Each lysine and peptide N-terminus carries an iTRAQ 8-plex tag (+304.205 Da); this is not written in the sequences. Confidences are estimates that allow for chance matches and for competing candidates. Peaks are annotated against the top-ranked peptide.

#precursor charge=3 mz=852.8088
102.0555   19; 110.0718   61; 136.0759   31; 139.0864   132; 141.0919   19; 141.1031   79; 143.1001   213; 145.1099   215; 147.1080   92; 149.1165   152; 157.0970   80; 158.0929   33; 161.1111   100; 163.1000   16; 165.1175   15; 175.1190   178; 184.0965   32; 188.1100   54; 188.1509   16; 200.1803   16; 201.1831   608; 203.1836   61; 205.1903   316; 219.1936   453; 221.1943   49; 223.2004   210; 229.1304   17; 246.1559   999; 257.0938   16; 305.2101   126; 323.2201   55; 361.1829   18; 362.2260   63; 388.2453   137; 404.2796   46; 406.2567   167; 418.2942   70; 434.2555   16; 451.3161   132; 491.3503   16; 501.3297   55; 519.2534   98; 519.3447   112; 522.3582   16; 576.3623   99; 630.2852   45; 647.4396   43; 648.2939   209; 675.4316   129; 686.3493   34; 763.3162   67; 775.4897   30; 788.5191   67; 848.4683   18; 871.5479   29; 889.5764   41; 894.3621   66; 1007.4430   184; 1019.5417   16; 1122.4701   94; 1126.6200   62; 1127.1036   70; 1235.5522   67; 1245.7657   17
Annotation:
imm. E 102.0555
GV internal 157.0970
y1-NH3 158.0929
y1 175.1190
y2-NH3 229.1304
y2 246.1559
tag ion 305.2101
y3 361.1829
b1 406.2567
a2 491.3503
b2-H2O 501.3297
y5 519.2534
b2 519.3447
b3 576.3623
y6-H2O 630.2852
a4 647.4396
y6 648.2939
b4 675.4316
y7 763.3162
b9(2+) 775.4897
b5 788.5191
b6-H2O 871.5479
b6 889.5764
y8 894.3621
y9 1007.4430
y16(2+) 1019.5417
y10 1122.4701
y11 1235.5522
Possible peptides:
* TIGVITKLDLMDEGTDAR (confidence 0.99)
Molecular formula: C96[13C]14H190N28[15N]2O36S
Calculated mass: 2555.4090 Da
Precursor mass error: -1.7 ppm
Matched intensity: 46%
Bonds covered: 16 of 17
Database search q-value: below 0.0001
Residues the ladder does not order: G14-T15

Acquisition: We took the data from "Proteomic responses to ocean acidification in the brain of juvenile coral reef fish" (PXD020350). Sample: Acanthochromis polyacanthus. Sample details: material: whole brain; time: juvenile, 5 weeks old; extract: protein, tryptic peptides, SCX fractionated; mixed channels: control and elevated CO2 (short-term, long-term, inter-generational) for sensitive and tolerant parental phenotypes. The peptides come from proteins digested with trypsin. Acquisition was done on Q Exactive HF.